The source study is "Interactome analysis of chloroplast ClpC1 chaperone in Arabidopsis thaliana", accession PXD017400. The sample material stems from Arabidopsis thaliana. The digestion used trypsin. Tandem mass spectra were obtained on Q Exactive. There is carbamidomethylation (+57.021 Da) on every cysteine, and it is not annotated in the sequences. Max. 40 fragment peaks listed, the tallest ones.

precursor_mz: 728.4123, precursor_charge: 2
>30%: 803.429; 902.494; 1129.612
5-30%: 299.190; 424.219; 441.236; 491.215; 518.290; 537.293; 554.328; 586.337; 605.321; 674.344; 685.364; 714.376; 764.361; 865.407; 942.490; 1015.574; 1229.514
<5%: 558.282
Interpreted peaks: 518.290: y6; 605.321: y7; 803.429: y9; 902.494: y10; 1015.574: y11; 1129.612: y12; 554.328: b6; 424.219: b5-NH3; 537.293: b6-NH3
Candidate peptides: {"AAALNIVPTSTGAAKA": "fairly confident"}
Formula: C63H110N18O21; Precursor error: +0.5 ppm; Backbone bonds with an ion: 6 of 15; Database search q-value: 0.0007; Neutral mass: 1454.810 Da; Order taken from the database: A1-L4, P8-T9, T11-A16